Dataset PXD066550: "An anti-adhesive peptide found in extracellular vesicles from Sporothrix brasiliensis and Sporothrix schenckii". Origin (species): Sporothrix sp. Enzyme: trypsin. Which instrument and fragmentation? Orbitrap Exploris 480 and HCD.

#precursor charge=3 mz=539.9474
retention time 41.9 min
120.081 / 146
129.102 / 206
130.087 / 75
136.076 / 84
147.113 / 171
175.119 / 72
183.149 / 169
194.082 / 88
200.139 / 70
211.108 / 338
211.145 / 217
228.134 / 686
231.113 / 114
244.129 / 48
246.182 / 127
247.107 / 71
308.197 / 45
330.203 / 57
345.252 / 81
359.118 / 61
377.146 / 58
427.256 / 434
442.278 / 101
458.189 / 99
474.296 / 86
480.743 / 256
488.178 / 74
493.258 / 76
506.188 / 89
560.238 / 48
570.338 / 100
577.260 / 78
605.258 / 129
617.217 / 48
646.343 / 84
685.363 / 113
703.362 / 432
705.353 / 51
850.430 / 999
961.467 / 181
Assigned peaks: y1 +R (175.119), y4 +PVA (442.278), y6 +GA (570.338), y7 +D (685.363), y10(2+) +GDK (493.258), imm Y (136.076)
First choice: QYELVGDKDGAPVAR
Assignment confidence: high
Modified residues: none; Theoretical neutral mass: 1616.8158 Da; Intensity explained: 8%; Source protein: Methionyl aminopeptidase (SEUCBS140593_007609, A0ABP0CEL4); Position in protein: 324-338; Measured neutral mass: 1616.820 Da